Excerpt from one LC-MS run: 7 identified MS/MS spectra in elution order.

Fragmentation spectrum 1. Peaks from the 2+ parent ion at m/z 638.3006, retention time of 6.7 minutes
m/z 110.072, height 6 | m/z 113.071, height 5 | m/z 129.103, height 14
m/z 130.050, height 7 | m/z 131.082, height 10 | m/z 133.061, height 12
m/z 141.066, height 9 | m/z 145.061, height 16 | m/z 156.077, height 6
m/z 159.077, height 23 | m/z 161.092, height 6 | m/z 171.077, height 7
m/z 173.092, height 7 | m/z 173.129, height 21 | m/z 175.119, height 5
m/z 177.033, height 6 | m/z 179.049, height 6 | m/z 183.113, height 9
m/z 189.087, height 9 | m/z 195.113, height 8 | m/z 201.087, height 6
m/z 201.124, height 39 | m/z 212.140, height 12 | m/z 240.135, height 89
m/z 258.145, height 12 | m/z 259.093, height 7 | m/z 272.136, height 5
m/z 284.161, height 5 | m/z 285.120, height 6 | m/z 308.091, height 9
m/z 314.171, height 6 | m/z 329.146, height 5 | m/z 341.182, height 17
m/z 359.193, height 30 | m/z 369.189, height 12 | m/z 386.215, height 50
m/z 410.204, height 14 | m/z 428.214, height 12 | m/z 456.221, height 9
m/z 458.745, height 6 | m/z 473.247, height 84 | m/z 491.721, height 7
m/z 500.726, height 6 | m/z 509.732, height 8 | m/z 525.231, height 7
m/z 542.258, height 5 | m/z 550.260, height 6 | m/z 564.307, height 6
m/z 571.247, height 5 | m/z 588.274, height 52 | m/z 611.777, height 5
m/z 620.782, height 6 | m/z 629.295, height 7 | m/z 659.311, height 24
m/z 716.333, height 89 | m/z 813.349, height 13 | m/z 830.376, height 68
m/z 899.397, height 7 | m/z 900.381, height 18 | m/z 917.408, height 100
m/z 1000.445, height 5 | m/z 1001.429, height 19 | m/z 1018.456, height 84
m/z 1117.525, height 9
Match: GTVTSNGADSPRN - confident, 99%
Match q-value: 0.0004
From protein: Translocating chain-associated membrane protein 1 (Tram1, Q91V04)
Taxon: Mus musculus
Fragment ions:
* 917.408 = y9
* 716.333 = y7
* 240.135 = b3-H2O
* 473.247 = y4
* 1018.456 = y10
* 830.376 = y8
* 588.274 = y5
* 386.215 = y3
* 201.124 = int TV
* 359.193 = b4
* 659.311 = y6
* 159.077 = b2
* 173.129 = int TV-CO
* 1001.429 = y10-NH3
* 900.381 = y9-NH3
* 341.182 = b4-H2O
* 813.349 = y8-NH3
* 258.145 = b3
* 428.214 = b5-H2O
* 133.061 = y1
* 369.189 = y3-NH3
* 131.082 = a2
* 189.087 = int TS
* 183.113 = int TV-H2O
* 456.221 = y4-NH3
* 141.066 = b2-H2O
* 1117.525 = y11
* 509.732 = y10++
* 629.295 = precursor-H2O++
* 171.077 = int TS-H2O
* 899.397 = y9-H2O
* 500.726 = y10-H2O++
* 550.260 = y11-H2O++
* 161.092 = int TS-CO
* 1000.445 = y10-H2O
* 542.258 = b6-H2O
* 272.136 = y2-NH3
* 571.247 = y5-NH3

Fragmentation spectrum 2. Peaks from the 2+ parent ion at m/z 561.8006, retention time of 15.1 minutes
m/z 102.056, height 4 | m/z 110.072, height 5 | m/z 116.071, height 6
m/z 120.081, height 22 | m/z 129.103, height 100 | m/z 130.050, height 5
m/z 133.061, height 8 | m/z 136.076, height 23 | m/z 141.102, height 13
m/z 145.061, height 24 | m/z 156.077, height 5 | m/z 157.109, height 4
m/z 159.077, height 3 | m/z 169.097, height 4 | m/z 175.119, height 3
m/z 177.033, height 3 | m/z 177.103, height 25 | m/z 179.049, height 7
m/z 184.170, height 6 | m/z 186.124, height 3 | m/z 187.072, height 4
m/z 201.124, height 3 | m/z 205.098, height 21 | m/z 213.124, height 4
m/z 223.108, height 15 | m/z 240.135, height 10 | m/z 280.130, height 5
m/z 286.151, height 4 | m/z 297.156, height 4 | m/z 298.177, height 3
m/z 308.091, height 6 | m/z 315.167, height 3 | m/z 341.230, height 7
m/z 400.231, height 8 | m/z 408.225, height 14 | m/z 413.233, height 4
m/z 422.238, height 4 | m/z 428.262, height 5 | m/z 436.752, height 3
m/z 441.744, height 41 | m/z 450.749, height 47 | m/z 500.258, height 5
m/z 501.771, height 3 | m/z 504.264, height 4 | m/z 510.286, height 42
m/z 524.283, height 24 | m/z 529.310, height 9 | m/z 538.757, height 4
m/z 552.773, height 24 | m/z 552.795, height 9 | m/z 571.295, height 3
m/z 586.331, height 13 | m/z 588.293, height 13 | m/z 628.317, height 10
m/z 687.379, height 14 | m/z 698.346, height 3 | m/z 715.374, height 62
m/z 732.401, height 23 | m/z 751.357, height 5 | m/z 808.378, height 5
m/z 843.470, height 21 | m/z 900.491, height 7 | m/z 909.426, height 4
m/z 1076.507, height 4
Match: RALSTGEKGFG - confident, 99%
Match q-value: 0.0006
From protein: Peptidyl-prolyl cis-trans isomerase A (Ppia, P17742)
Taxon: Mus musculus
Fragment ions:
* 715.374 = b7
* 450.749 = b9++
* 441.744 = b9-H2O++
* 524.283 = b10++
* 120.081 = imm(F)
* 843.470 = b8
* 205.098 = y2-H2O
* 223.108 = y2
* 408.225 = y4
* 687.379 = a7
* 586.331 = b6
* 529.310 = b5
* 552.795 = precursor-H2O++
* 900.491 = b9
* 341.230 = b3
* 280.130 = y3
* 428.262 = b4
* 102.056 = imm(E)
* 422.238 = b8++
* 297.156 = int GEK-H2O
* 413.233 = b8-H2O++
* 315.167 = int GEK
* 698.346 = b7-NH3

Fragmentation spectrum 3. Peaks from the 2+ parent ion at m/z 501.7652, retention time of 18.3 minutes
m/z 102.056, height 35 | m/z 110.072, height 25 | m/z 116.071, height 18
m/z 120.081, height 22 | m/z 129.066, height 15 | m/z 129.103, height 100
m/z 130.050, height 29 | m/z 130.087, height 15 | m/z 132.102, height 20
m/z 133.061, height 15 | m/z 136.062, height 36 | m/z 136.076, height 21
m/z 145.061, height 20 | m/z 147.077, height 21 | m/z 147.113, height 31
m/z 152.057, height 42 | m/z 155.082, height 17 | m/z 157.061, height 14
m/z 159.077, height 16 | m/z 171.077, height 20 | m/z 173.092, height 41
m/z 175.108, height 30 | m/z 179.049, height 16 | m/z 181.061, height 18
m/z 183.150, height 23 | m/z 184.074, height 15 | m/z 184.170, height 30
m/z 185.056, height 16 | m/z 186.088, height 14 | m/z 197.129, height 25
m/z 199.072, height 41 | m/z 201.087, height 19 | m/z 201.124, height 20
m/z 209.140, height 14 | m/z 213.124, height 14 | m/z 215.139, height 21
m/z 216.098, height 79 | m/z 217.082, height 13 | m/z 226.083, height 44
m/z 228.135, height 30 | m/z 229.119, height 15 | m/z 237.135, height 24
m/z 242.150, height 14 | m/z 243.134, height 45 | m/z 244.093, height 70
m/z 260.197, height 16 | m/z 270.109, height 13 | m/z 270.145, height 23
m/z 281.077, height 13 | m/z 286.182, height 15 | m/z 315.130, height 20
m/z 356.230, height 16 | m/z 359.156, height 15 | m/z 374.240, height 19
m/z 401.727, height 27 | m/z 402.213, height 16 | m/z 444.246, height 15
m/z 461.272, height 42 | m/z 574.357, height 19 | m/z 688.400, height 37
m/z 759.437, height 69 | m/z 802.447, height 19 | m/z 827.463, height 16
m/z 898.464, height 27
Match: NEANLSNLK - confident, 99%
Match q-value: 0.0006
From protein: Proteasome activator complex subunit 1 (Psme1, P97371)
Taxon: Mus musculus
Fragment ions:
* 129.103 = y1-H2O
* 216.098 = a2
* 244.093 = b2
* 759.437 = y7
* 226.083 = b2-H2O
* 461.272 = y4
* 688.400 = y6
* 102.056 = imm(E)
* 147.113 = y1
* 315.130 = b3
* 574.357 = y5
* 374.240 = y3
* 260.197 = y2
* 356.230 = y3-H2O
* 130.087 = y1-NH3
* 444.246 = y4-NH3

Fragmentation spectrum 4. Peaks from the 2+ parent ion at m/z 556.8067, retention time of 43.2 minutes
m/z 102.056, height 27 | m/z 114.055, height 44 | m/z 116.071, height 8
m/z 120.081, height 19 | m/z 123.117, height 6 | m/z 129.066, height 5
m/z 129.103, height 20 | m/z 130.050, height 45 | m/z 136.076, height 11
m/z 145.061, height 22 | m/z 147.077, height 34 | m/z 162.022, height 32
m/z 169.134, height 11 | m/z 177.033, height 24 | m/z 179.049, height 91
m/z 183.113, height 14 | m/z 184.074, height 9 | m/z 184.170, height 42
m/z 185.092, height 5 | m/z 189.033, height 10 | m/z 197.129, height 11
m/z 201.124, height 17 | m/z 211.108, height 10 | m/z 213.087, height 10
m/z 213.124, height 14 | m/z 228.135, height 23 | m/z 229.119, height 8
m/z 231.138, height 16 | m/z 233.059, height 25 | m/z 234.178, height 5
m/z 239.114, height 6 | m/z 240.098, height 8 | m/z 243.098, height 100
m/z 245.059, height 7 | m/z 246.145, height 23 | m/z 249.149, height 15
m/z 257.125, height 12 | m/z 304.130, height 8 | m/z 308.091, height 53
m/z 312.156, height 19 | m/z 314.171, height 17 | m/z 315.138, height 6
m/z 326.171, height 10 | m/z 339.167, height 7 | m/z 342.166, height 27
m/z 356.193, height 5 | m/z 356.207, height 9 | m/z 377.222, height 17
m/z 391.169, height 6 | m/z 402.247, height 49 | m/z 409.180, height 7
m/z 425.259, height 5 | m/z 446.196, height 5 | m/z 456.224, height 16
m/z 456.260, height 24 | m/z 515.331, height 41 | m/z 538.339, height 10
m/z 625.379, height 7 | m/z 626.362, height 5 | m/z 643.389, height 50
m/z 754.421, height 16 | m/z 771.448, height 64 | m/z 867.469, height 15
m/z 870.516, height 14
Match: [Acetyl]-AEVQQLRVQ - confident, 99%
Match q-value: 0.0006
From protein: Protein FAM136A (Fam136a, Q9CR98)
Taxon: Mus musculus
Fragment ions:
* 243.098 = b2
* 771.448 = y6
* 643.389 = y5
* 402.247 = y3
* 130.050 = y1-NH3
* 114.055 = b1
* 515.331 = y4
* 147.077 = y1
* 342.166 = b3
* 102.056 = imm(E)
* 246.145 = y2
* 228.135 = y2-H2O
* 314.171 = a3
* 754.421 = y6-NH3
* 867.469 = b7
* 870.516 = y7
* 257.125 = int QQ
* 229.119 = y2-NH3
* 626.362 = y5-NH3
* 356.193 = int VQQ
* 129.066 = y1-H2O

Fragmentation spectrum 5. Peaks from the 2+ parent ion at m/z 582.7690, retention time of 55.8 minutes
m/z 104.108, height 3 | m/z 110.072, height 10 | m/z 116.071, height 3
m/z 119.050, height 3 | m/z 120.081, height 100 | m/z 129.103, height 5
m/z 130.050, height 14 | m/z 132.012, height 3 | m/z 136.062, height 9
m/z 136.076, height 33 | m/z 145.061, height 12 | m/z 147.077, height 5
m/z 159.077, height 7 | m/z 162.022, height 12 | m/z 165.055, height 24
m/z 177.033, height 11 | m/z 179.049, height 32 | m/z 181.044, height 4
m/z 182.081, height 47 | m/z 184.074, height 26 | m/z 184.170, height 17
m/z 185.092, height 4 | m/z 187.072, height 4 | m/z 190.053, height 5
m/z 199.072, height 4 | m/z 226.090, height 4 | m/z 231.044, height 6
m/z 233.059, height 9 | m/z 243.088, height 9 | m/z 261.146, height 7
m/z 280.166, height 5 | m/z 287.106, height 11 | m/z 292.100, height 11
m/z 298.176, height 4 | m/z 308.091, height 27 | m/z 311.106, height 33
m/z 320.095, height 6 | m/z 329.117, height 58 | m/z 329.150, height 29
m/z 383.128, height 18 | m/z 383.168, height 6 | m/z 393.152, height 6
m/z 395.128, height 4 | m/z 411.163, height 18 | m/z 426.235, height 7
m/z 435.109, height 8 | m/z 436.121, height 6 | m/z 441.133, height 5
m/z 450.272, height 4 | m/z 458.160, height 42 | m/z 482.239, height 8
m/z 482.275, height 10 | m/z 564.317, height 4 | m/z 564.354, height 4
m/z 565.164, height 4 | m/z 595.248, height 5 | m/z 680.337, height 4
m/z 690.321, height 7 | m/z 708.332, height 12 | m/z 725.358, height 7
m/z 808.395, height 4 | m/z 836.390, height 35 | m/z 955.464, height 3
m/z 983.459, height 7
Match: DASHPSLQFY - confident, 99%
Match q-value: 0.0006
From protein: Procathepsin L (Ctsl, P06797)
Taxon: Mus musculus
Fragment ions:
* 120.081 = imm(F)
* 182.081 = y1
* 836.390 = b8
* 136.076 = imm(Y)
* 329.150 = y2
* 411.163 = b4
* 708.332 = b7
* 110.072 = imm(H)
* 983.459 = b9
* 426.235 = int PSLQ
* 690.321 = b7-H2O
* 159.077 = a2
* 393.152 = b4-H2O
* 383.168 = a4
* 595.248 = b6
* 280.166 = int PSL-H2O
* 298.176 = int PSL
* 187.072 = b2
* 808.395 = a8
* 680.337 = a7
* 955.464 = a9

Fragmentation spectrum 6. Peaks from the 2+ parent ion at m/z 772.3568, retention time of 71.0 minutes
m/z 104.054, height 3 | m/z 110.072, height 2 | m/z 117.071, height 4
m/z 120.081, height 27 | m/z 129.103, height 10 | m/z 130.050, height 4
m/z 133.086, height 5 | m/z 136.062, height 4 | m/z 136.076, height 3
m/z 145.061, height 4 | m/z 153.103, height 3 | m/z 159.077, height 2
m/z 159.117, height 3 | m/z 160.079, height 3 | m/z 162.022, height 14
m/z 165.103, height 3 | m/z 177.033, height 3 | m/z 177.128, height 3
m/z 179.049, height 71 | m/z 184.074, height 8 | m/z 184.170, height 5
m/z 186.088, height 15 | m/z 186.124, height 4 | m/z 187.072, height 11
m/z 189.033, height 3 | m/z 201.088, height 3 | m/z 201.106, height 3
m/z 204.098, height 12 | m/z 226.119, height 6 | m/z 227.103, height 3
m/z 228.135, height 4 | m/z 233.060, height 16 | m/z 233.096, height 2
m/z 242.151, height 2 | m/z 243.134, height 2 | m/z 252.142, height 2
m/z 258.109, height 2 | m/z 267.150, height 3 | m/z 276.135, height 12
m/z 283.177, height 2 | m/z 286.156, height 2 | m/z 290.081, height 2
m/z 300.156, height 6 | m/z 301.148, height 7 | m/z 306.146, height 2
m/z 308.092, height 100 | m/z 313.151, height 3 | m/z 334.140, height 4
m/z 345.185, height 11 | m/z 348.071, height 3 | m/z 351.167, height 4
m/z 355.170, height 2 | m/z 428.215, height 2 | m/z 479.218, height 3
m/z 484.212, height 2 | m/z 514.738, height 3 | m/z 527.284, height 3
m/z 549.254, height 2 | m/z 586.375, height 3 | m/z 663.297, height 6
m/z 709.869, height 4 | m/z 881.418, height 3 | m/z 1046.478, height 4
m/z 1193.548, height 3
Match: MTGKMNPQSAFFQG - fairly confident, 90%
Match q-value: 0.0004
From protein: Sterol carrier protein 2 (Scp2, P32020)
Taxon: Mus musculus
Fragment ions:
* 120.081 = imm(F)
* 186.088 = y2-H2O
* 204.098 = y2
* 187.072 = y2-NH3
* 663.297 = b6
* 351.167 = y3
* 334.140 = y3-NH3
* 1046.478 = b10
* 514.738 = b10-H2O++
* 1193.548 = b11
* 881.418 = y8
* 104.054 = imm(M)
* 479.218 = b9-H2O++
* 233.096 = b2
* 549.254 = b5

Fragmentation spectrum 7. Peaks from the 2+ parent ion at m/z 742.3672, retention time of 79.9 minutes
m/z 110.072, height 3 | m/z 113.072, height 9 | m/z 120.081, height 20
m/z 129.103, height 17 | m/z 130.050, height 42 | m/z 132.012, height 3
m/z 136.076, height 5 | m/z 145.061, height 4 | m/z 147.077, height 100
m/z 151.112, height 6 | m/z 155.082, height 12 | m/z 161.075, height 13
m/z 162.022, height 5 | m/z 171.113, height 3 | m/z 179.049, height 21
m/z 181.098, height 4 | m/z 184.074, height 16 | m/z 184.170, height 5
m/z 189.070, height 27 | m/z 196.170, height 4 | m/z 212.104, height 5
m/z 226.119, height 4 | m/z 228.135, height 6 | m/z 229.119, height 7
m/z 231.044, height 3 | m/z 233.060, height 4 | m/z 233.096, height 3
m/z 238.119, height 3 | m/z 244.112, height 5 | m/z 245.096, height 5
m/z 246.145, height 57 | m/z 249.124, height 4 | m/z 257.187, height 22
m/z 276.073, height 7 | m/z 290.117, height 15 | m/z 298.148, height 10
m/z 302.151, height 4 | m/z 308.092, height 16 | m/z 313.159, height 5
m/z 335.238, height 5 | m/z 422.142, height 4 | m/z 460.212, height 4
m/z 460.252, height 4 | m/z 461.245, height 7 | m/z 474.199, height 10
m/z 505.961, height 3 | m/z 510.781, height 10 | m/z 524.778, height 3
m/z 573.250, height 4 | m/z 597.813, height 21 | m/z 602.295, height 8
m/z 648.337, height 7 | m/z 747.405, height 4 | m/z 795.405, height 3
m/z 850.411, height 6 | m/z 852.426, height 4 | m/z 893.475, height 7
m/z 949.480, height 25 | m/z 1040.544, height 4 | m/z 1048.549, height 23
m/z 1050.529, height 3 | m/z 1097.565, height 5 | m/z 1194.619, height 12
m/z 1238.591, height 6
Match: GMTPGFGDKTFVVQ - confident, 99%
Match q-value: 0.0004
From protein: Glutamate dehydrogenase 1, mitochondrial (Glud1, P26443)
Taxon: Mus musculus
Fragment ions:
* 147.077 = y1
* 246.145 = y2
* 130.050 = y1-NH3
* 189.070 = b2
* 597.813 = y11++
* 120.081 = imm(F)
* 290.117 = b3
* 161.075 = a2
* 1194.619 = y11
* 155.082 = int PG
* 474.199 = int PGFGD
* 602.295 = int PGFGDK
* 893.475 = y8
* 229.119 = y2-NH3
* 648.337 = y12++
* 228.135 = y2-H2O
* 1238.591 = b12
* 1097.565 = y10
* 302.151 = int PGF
* 573.250 = b6-H2O
* 249.124 = int TF
* 1040.544 = y9
* 233.096 = int MT

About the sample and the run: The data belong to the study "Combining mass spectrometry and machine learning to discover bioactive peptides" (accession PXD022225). The sample was prepared from Mus musculus. Peptidome map of seven metabolically active mouse tissues (liver, muscle, ileum, brain, pancreas, epididymal and subcutaneous fat) from four diabetes-research mouse groups: leptin receptor-deficient db/db versus db/+ on C57BL/KS, and C57BL/6J on low-fat versus high-fat diet, with 12 animals per group. The data were used to train a machine learning model that ranks candidate bioactive peptides, some of which were then tested for function. Was there a digestion step? No, the peptides were measured without protease treatment. The method of fragmentation was HCD.